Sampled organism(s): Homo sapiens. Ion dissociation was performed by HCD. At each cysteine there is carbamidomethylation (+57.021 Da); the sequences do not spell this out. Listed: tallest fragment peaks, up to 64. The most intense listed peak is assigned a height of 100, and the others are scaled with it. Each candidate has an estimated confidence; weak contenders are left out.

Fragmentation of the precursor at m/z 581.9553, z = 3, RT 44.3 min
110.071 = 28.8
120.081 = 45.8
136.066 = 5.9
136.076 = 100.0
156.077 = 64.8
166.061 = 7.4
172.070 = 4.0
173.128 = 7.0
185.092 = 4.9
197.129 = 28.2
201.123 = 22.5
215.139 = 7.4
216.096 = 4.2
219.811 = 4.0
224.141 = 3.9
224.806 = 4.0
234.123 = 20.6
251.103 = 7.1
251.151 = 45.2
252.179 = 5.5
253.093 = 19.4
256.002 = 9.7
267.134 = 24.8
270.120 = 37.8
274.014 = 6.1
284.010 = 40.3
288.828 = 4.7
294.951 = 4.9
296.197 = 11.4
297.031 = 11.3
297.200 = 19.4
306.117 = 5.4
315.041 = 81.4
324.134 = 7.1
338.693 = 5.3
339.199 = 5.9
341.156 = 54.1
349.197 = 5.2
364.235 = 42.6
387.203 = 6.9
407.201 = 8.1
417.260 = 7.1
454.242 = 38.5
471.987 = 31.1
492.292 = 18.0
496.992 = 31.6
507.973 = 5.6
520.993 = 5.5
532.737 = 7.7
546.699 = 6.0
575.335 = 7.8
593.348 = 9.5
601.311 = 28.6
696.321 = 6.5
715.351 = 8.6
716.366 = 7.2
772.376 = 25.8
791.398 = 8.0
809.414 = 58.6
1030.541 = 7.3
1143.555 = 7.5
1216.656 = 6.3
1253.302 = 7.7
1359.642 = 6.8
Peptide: IHLQTTDYGNFLANH
Conf.: 0.99
Share of listed intensity explained: 56%
Bonds covered: 12 of 14
Measured neutral mass: 1742.844 Da
Ions assigned: 110.071 immonium H, 120.081 immonium F, 136.076 immonium Y, 156.077 y1, 172.070 internal-GN, 251.151 b2, 253.093 y2-NH3, 270.120 y2, 324.134 y3-NH3, 338.693 b6-H2O(2+), 341.156 y3, 364.235 b3, 454.242 y4, 492.292 b4, 575.335 b5-H2O, 593.348 b5, 601.311 y5, 715.351 y6, 772.376 y7, 791.398 b7-H2O, 809.414 b7, 1143.555 b10